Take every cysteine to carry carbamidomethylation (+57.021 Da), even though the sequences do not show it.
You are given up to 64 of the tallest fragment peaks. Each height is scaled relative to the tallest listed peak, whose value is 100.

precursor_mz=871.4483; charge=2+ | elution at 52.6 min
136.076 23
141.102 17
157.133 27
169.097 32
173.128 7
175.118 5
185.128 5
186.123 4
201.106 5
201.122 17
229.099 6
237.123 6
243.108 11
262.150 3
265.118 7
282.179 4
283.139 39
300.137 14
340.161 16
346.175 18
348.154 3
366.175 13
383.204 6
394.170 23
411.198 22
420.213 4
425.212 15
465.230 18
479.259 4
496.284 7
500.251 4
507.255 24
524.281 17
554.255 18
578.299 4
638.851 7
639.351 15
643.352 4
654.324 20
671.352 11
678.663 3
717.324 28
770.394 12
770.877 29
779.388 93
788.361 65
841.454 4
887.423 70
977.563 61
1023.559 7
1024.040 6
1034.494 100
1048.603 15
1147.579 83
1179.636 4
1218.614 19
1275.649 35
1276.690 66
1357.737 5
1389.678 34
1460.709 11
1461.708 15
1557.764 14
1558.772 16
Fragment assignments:
- y1, 175.118
- y2, 262.150
- y3, 425.212
- y4, 554.255
- y5, 717.324
- y6, 788.361
- y7, 887.423
- y8, 1034.494
- y9, 1147.579
- y10, 1218.614
- y12, 1389.678
- y13, 1460.709
- y14, 1557.764
- y14++, 779.388
- b2, 185.128
- b3, 282.179
- b6, 524.281
- y14-NH3++, 770.877
- b6-NH3, 507.255
- b7-NH3, 578.299
- a2, 157.133
- a6, 496.284
- internal-PA-CO, 141.102
- internal-PA, 169.097
- internal-ANG, 243.108
- internal-PAN, 283.139
- internal-PANG, 340.161
- internal-PANGA, 411.198
- imm. Y, 136.076
- y13 13C, 1461.708
- y14 13C, 1558.772
Peptide: AIPANGALFVAYEYSR, probability 99%
Mods: none
Share of listed intensity explained: 67%
Bond coverage: 13 of 15
Protein: Mitochondrial ornithine transporter 2 (SLC25A2, Q9BXI2)
Species: Homo sapiens
Neutral mass: 1740.882 Da

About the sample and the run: The sample material stems from Homo sapiens. Protease used: trypsin. Fragmentation technique: HCD.